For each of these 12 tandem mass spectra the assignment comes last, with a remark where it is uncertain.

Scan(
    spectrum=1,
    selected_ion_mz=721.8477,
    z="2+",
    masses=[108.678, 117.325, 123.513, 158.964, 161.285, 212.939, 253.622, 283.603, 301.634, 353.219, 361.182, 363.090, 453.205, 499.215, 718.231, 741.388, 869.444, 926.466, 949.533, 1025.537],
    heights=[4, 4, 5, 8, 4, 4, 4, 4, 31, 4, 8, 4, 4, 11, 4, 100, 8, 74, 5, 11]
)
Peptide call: GDTGSVGQP[+15.9949]GPIGER - less likely
Peak assignments: 361.182 is y3, 499.215 is b6-H2O, 741.388 is y7, 869.444 is y8, 926.466 is y9, 1025.537 is y10

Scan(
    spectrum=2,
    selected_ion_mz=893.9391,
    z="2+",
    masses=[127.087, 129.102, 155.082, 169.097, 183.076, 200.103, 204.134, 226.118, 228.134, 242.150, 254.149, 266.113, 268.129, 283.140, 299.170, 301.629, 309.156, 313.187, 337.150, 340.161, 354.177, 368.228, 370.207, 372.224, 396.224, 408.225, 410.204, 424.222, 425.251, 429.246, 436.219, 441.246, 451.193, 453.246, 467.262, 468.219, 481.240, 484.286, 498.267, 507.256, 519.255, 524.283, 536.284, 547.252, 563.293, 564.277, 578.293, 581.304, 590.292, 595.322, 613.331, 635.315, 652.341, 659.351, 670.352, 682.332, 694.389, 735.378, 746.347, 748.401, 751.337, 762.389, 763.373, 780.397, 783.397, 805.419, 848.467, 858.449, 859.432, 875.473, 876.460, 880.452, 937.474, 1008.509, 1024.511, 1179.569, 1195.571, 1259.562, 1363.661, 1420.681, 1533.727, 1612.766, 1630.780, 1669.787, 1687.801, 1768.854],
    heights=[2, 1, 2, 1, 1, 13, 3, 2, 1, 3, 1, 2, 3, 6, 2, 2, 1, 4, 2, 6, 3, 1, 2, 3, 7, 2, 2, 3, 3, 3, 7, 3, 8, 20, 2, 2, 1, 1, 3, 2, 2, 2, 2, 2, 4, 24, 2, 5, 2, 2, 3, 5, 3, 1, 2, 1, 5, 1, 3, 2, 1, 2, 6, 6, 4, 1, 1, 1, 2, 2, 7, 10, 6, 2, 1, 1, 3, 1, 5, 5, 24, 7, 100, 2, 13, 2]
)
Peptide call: VGPP[+15.9949]GPAGNSGPP[+15.9949]GPSGPAGK - more likely than not
Peak assignments: 127.087 is internal GP-CO, 129.102 is a2, 155.082 is internal GP, 169.097 is internal PA, 204.134 is y2, 226.118 is internal GPA, 254.149 is b3, 268.129 is internal GPP[+15.9949], 283.140 is internal GPAG, 340.161 is internal PAGN, 372.224 is y4, 396.224 is a5, 410.204 is internal PSGPA, 424.222 is b5, 429.246 is y5, 436.219 is internal PP[+15.9949]GPA, 498.267 is y6-H2O, 595.322 is y7-H2O, 613.331 is y7, 652.341 is y8-H2O, 670.352 is y8, 682.332 is y16^2+, 735.378 is a9, 746.347 is b9-NH3, 763.373 is b9, 783.397 is y9, 880.452 is y10, 937.474 is y11, 1024.511 is y12, 1195.571 is y14, 1363.661 is y16, 1420.681 is y17, 1533.727 is y18, 1612.766 is y19-H2O, 1630.780 is y19, 1669.787 is y20-H2O, 1687.801 is y20

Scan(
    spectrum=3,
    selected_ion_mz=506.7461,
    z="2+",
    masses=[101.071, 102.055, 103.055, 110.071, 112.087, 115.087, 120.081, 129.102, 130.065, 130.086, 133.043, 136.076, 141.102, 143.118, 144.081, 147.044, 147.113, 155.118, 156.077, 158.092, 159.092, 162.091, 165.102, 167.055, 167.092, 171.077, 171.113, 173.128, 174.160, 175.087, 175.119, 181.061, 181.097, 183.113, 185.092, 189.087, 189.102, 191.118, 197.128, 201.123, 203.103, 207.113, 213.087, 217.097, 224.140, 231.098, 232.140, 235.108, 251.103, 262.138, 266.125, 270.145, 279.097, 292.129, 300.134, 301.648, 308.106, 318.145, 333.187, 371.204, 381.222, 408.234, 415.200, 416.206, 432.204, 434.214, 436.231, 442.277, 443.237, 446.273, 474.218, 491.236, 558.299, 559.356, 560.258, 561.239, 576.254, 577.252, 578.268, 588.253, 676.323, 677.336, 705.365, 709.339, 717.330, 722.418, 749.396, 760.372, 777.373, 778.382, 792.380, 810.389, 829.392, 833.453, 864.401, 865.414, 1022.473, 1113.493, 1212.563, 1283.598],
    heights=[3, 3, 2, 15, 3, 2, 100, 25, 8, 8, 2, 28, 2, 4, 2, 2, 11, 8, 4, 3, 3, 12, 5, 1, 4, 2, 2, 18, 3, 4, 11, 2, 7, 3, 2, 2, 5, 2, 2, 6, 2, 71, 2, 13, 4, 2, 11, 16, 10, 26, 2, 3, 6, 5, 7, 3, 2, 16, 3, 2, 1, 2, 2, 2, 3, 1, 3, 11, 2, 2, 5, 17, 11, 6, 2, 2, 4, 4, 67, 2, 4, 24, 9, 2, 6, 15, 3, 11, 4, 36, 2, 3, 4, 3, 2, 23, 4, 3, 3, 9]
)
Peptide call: FSTVSGW[+15.9949]GR - highly likely
Mods: oxidation on W7
Precursor mass error: +0.2 ppm
Matched intensity: 54%
Order not shown by the fragments: none
Peak assignments: 112.087 is immonium R-NH3, 120.081 is immonium F, 158.092 is y1-NH3, 159.092 is immonium W, 171.077 is internal ST-H2O, 173.128 is internal TV-CO, 175.119 is y1, 183.113 is internal TV-H2O, 189.087 is internal ST, 201.123 is internal TV, 207.113 is a2, 217.097 is b2-H2O, 232.140 is y2, 235.108 is b2, 318.145 is b3-H2O, 416.206 is y3-H2O, 434.214 is y3, 491.236 is y4, 560.258 is y5-H2O, 561.239 is y5-NH3, 578.268 is y5, 677.336 is y6, 760.372 is y7-H2O, 778.382 is y7, 865.414 is y8

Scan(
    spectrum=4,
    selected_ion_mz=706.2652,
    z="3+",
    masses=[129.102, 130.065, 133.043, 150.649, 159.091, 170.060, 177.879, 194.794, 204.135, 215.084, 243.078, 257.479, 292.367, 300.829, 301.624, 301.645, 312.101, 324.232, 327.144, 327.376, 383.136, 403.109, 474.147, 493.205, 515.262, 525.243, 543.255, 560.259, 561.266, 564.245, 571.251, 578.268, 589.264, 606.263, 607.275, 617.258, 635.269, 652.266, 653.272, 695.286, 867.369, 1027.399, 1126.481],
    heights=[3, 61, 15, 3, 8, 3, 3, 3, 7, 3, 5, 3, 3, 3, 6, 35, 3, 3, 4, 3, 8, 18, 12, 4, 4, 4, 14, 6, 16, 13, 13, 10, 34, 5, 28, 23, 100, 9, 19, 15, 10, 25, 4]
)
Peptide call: C[+39.9949]VC[+57.0215]AC[+57.0215]GNWVC[+57.0215]TAMAC[+57.0215]EGK - more likely than not
Peak assignments: 129.102 is y1-H2O, 133.043 is immonium C(cam), 159.091 is immonium W, 204.135 is y2, 215.084 is a2, 243.078 is b2, 403.109 is b3, 474.147 is b4, 493.205 is y4, 564.245 is y5, 695.286 is y6, 867.369 is y8, 1027.399 is y9, 1126.481 is y10

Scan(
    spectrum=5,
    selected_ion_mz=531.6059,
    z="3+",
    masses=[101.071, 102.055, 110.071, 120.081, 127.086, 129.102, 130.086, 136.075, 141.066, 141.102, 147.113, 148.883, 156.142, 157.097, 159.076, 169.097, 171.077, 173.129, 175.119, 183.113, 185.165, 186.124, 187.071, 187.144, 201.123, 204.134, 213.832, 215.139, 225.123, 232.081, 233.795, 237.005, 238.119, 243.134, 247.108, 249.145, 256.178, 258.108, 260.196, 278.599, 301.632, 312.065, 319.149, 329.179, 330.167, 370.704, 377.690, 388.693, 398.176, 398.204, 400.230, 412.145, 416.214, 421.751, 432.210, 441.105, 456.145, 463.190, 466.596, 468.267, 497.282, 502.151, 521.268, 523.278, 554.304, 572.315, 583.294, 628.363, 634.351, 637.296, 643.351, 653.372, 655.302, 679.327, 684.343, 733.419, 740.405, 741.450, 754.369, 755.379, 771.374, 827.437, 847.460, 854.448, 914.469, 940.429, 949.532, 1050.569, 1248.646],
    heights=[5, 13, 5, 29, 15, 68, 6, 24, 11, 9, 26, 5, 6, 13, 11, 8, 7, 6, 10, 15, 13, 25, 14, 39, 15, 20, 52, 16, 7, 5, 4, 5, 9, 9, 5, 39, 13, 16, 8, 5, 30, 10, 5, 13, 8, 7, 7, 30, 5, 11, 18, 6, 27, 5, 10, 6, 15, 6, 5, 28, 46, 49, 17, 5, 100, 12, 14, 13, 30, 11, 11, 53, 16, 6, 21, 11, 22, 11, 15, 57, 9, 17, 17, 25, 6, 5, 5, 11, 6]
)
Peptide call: GEP[+15.9949]GSVGPSGVVGPAGPR - less likely
Peak assignments: 102.055 is immonium E, 159.076 is a2, 175.119 is y1, 187.071 is b2, 249.145 is y5^2+, 258.108 is internal P[+15.9949]GS, 400.230 is y4, 497.282 is y5, 554.304 is y6, 653.372 is y7, 940.429 is b11, 1050.569 is y12

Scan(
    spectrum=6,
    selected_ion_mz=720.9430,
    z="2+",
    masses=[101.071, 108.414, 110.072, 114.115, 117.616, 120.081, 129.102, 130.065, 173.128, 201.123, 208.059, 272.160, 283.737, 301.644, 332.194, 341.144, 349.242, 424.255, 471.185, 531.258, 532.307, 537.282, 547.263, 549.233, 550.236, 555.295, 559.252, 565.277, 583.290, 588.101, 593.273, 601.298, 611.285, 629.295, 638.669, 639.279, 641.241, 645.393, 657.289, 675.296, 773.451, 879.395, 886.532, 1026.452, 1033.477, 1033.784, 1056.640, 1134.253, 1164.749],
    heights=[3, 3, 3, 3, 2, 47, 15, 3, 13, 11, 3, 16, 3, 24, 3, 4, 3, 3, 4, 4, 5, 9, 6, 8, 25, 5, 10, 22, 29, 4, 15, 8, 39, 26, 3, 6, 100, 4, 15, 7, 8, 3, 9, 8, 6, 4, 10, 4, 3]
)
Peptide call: SIALGLLQLSLGAGK - highly likely
Mods: none
Precursor mass error: +0.2 ppm
Matched intensity: 18%
Protein match: Alpha-2-antiplasmin isoform X1 (serpinf2.L, A0A1L8HD88)
Position in protein: 245-259
Termini: one end was not made by the enzyme
Order not shown by the fragments: S1-I2, G5-L6, S10-L11, G12-K15
Peak assignments: 101.071 is immonium Q, 129.102 is y1-H2O, 173.128 is a2, 201.123 is b2, 272.160 is b3, 332.194 is y4, 424.255 is b5-H2O, 532.307 is y6, 645.393 is y7, 773.451 is y8, 886.532 is y9, 1056.640 is y11

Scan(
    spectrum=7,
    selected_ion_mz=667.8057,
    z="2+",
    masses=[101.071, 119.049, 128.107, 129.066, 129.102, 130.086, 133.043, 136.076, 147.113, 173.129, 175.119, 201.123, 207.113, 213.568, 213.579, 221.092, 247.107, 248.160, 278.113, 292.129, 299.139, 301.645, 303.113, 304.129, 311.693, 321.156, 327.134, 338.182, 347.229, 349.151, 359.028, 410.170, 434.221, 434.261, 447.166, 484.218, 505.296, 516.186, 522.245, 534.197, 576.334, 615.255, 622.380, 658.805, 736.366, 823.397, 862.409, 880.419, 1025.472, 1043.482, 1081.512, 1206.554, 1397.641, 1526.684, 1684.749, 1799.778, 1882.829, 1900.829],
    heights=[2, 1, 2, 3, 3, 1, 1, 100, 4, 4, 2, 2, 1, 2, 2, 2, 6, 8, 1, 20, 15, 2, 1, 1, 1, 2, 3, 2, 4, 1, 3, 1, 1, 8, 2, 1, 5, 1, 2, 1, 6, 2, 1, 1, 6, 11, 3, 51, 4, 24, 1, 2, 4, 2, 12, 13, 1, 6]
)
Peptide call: GAYYGSC[+57.0215]AASVTK - almost certain
Mods: carbamidomethylation on C7
Precursor mass error: -0.3 ppm
Matched intensity: 79%
Termini: one end was not made by the enzyme
Order not shown by the fragments: G1-A2
Peak assignments: 101.071 is a2, 129.066 is b2, 129.102 is y1-H2O, 130.086 is y1-NH3, 133.043 is immonium C(cam), 136.076 is immonium Y, 147.113 is y1, 173.129 is internal VT-CO, 201.123 is internal VT, 221.092 is internal YG, 248.160 is y2, 292.129 is b3, 299.139 is internal YY-CO, 303.113 is internal C[+57.0215]AA, 327.134 is internal YY, 347.229 is y3, 434.261 is y4, 505.296 is y5, 522.245 is y10^2+, 576.334 is y6, 658.805 is precursor-H2O^2+, 736.366 is y7, 823.397 is y8, 862.409 is y9-H2O, 880.419 is y9, 1025.472 is y10-H2O, 1043.482 is y10, 1206.554 is y11

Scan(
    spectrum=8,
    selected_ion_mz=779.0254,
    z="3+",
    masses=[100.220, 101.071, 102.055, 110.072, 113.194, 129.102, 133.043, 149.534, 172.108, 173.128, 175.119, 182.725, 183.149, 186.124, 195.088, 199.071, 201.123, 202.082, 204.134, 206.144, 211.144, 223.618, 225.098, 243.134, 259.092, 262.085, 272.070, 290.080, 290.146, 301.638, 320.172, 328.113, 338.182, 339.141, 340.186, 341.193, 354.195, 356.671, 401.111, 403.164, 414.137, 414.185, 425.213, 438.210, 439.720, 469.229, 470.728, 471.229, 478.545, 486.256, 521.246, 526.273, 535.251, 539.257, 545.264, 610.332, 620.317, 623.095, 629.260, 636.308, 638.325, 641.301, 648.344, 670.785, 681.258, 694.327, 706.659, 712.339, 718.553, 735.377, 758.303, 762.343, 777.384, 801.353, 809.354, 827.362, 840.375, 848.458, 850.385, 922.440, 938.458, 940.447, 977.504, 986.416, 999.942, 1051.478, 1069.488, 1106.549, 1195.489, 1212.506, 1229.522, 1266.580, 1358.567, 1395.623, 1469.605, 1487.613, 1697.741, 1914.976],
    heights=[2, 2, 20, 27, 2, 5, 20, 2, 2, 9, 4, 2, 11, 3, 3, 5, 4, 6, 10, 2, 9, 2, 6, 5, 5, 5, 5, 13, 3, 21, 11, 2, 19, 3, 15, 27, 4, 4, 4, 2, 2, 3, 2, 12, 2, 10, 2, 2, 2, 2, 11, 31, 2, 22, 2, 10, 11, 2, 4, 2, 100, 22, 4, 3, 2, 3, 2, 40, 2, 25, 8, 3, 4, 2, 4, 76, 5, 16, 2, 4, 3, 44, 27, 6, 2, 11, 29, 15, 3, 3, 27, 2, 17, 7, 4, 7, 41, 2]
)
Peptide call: SIHSNVPLEEC[+57.0215]ELDAN[+0.9840]GQHGK - almost certain
Mods: carbamidomethylation on C11 and deamidation on N16
Precursor mass error: -0.1 ppm
Matched intensity: 89%
Protein match: Kininogen 1 L homeolog precursor (kng1.L, Q5XKA7)
Position in protein: 209-229
Order not shown by the fragments: S1-I2, G17-Q18, G20-K21
Peak assignments: 101.071 is immonium Q, 102.055 is immonium E, 110.072 is immonium H, 129.102 is y1-H2O, 133.043 is immonium C(cam), 173.128 is a2, 183.149 is internal PL-CO, 186.124 is y2-H2O, 195.088 is internal HG, 201.123 is b2, 202.082 is internal SN, 204.134 is y2, 211.144 is internal PL, 225.098 is internal HS, 243.134 is internal LE, 259.092 is internal EE, 262.085 is internal EC[+57.0215]-CO, 272.070 is internal EC[+57.0215]-H2O, 290.080 is internal EC[+57.0215], 320.172 is b3-H2O, 338.182 is b3, 339.141 is internal HSN, 340.186 is internal PLE, 341.193 is y3, 356.671 is y7^2+, 403.164 is internal C[+57.0215]EL, 414.185 is y8^2+, 425.213 is b4, 438.210 is internal HSNV, 469.229 is internal PLEE, 470.728 is y9^2+, 471.229 is y9^2+ 13C, 521.246 is b5-H2O, 526.273 is y5, 535.251 is y10^2+, 539.257 is b5, 545.264 is b10-NH3^2+, 610.332 is a6, 620.317 is b6-H2O, 629.260 is internal PLEEC[+57.0215], 638.325 is b6, 641.301 is y6, 670.785 is y12-H2O^2+, 712.339 is y7, 735.377 is b7, 758.303 is internal PLEEC[+57.0215]E, 809.354 is y8-H2O, 827.362 is y8, 840.375 is y15-H2O^2+, 848.458 is b8, 922.440 is y9-H2O, 940.447 is y9, 977.504 is b9, 1051.478 is y10-H2O, 1069.488 is y10, 1106.549 is b10, 1212.506 is y11-NH3, 1229.522 is y11, 1266.580 is b11, 1358.567 is y12, 1395.623 is b12, 1469.605 is y13-H2O, 1487.613 is y13, 1697.741 is y15

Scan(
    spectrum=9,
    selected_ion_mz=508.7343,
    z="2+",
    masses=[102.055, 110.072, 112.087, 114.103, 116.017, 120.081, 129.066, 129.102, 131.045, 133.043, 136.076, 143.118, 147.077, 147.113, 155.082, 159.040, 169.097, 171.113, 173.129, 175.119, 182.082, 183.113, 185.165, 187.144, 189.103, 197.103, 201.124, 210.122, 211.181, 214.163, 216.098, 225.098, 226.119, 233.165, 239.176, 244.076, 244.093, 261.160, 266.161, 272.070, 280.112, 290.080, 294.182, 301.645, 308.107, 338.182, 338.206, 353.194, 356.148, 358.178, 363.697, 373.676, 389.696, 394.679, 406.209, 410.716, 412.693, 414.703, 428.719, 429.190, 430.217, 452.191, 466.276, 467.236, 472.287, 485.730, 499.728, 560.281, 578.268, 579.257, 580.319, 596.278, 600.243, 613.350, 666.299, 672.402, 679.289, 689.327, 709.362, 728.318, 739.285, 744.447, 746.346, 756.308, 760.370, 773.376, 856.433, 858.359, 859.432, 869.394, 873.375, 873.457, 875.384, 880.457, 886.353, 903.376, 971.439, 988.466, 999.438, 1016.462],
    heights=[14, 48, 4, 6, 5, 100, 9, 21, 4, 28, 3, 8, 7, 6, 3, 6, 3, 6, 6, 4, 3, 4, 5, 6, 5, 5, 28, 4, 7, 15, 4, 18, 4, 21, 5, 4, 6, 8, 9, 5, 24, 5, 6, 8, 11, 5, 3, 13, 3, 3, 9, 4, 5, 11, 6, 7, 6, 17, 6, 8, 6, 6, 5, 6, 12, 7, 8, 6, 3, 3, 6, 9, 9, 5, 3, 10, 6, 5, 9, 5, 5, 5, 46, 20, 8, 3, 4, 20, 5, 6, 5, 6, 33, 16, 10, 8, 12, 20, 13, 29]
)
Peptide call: unidentified

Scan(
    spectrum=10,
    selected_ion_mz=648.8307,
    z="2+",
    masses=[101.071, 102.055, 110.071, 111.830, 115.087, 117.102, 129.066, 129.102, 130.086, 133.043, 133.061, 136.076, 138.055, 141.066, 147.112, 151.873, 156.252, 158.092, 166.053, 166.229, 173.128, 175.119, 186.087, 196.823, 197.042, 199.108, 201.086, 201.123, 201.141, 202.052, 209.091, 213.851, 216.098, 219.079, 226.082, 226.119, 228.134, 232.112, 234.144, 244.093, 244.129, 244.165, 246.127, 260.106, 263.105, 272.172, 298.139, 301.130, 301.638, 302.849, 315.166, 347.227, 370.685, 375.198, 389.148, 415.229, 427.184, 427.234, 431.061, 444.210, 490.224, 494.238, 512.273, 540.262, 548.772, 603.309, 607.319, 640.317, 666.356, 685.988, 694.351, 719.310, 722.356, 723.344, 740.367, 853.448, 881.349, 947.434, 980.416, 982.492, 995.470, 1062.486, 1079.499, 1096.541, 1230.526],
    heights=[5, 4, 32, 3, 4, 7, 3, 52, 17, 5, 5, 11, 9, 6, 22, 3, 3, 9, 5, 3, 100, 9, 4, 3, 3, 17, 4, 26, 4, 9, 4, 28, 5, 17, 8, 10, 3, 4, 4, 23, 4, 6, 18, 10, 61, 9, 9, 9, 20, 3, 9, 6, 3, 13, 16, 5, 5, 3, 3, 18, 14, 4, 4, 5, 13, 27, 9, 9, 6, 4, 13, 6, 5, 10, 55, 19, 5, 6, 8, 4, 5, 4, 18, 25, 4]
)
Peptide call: SLNELHLDNNK - almost certain
Mods: none
Precursor mass error: -0.1 ppm
Matched intensity: 56%
Termini: one end was not made by the enzyme
Order not shown by the fragments: S1-L2
Peak assignments: 102.055 is immonium E, 110.071 is immonium H, 129.102 is y1-H2O, 130.086 is y1-NH3, 147.112 is y1, 173.128 is a2, 201.123 is b2, 216.098 is internal NE-CO, 226.082 is internal NE-H2O, 228.134 is internal LN, 244.093 is internal NE, 244.129 is y2-NH3, 298.139 is b3-NH3, 315.166 is b3, 370.685 is y6^2+, 375.198 is y3, 427.184 is b4-NH3, 427.234 is y7^2+, 444.210 is b4, 490.224 is y4, 494.238 is internal NELH, 540.262 is b5-NH3, 548.772 is y9^2+, 603.309 is y5, 640.317 is precursor-NH3^2+, 666.356 is a6, 694.351 is b6, 722.356 is y6-H2O, 723.344 is y6-NH3, 740.367 is y6, 853.448 is y7, 982.492 is y8, 1096.541 is y9

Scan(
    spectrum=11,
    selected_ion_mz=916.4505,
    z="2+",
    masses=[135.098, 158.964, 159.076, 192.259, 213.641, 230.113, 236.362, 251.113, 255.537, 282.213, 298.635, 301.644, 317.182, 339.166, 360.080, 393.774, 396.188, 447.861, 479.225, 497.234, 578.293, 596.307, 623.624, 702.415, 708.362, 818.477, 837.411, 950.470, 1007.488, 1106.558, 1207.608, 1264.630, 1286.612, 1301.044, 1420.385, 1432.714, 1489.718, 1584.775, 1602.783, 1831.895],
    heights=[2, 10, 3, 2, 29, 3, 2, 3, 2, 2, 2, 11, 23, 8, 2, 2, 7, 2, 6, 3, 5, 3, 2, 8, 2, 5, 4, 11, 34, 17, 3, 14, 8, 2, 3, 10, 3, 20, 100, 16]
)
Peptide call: TGAP[+15.9949]GPAGTVGPSGPTGHP[+15.9949]GK - more likely than not
Peak assignments: 159.076 is b2, 230.113 is b3, 251.113 is internal HP[+15.9949], 317.182 is y3, 339.166 is internal AP[+15.9949]GP, 396.188 is internal P[+15.9949]GPAG, 479.225 is b6-H2O, 497.234 is b6, 837.411 is y19^2+, 950.470 is y10, 1007.488 is y11, 1106.558 is y12, 1207.608 is y13, 1264.630 is y14, 1432.714 is y16, 1584.775 is y18-H2O, 1602.783 is y18, 1831.895 is precursor

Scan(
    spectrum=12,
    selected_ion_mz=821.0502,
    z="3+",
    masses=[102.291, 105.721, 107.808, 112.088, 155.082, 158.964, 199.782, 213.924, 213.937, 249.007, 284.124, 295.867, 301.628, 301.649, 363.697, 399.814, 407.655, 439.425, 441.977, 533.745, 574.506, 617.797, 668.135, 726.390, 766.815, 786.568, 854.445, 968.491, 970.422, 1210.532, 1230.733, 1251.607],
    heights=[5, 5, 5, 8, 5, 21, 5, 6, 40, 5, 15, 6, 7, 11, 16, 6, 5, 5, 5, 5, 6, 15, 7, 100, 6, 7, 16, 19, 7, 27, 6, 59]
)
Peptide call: GDSGPAGPKGEP[+15.9949]GSPGENGAP[+15.9949]GQVGPR - less likely
Peak assignments: 112.088 is immonium R-NH3, 155.082 is internal GP, 284.124 is internal PGE, 363.697 is y7^2+, 533.745 is b12^2+, 617.797 is y13-NH3^2+, 726.390 is y7, 854.445 is y9, 968.491 is y10, 1210.532 is b14, 1251.607 is y13

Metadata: The biological material was derived from Xenopus laevis. Enzymatic digestion was performed using trypsin. Which instrument? Q Exactive HF-X. The software merged each recognised isotope cluster into one peak at charge 1.